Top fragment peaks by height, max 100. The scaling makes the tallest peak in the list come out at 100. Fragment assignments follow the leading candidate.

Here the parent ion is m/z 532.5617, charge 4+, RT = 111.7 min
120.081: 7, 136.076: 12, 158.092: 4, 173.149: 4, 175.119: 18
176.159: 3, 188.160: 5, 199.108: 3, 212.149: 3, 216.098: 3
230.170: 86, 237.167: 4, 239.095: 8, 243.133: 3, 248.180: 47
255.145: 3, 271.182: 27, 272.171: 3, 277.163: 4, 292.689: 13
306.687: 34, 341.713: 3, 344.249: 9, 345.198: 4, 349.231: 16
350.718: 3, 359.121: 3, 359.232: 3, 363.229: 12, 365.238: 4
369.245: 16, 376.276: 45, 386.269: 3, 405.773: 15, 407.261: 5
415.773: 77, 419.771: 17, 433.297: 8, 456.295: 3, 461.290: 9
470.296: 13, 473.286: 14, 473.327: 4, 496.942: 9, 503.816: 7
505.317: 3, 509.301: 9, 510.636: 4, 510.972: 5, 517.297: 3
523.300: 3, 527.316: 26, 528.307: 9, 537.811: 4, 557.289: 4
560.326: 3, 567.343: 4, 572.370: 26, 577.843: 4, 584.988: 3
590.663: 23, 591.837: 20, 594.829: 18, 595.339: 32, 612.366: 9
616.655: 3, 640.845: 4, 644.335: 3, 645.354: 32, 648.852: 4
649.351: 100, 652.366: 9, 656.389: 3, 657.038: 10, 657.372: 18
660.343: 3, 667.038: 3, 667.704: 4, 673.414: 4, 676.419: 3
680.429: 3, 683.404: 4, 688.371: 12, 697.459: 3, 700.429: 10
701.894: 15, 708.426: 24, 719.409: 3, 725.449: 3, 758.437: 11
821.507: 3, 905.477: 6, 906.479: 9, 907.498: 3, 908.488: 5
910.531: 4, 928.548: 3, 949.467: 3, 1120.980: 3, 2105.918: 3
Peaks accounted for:
- 376.276: y1
- 359.232: y4^2+
- 415.773: y5^2+
- 473.286: y6^2+
- 537.811: y7^2+
- 594.829: y8^2+
- 645.354: y9^2+
- 701.894: y10^2+
- 758.437: y11^2+
- 386.269: b1
- 612.366: b3
- 306.687: b3^2+
- 725.449: b4
- 363.229: b4^2+
- 419.771: b5^2+
- 470.296: b6^2+
- 527.316: b7^2+
- 591.837: b8^2+
- 649.351: b9^2+
- 572.370: y3-NH3
- 700.429: y4-NH3
- 350.718: y4-NH3^2+
- 407.261: y5-NH3^2+
- 928.548: y6-NH3
- 595.339: b3-NH3
- 708.426: b4-NH3
- 821.507: b5-NH3
- 461.290: b6-H2O^2+
- 697.459: a4
- 528.307: p-NH3^4+
- 216.098: int TN
- 243.133: int EL
- 359.121: int NED
- 230.170: whole tag
Leading candidate: [+229.1629]-RPELLTNEDLQGRK[+229.1629]
Certainty: 0.99
Close rivals: none found
PTMs: a TMT 6/10/11-plex tag on the N-terminus and a TMT 6/10/11-plex tag on K14 | Calculated monoisotopic mass: 2126.2213 Da | Precursor error: -1.7 ppm | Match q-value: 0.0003 | Taxon: Homo sapiens | Stretches of unproven order: P2-E3, Q11-R13

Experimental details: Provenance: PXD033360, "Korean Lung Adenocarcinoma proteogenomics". The analysed material came from Homo sapiens. Recorded for this sample: material: lung tissue; clinical group: never-smoker lung adenocarcinoma without EGFR or ALK alteration; extract: tryptic peptides, high-pH reversed-phase fraction, global proteome; fraction: 18. Proteolysis: trypsin. Instrument used: Q Exactive. Fragmentation used: HCD.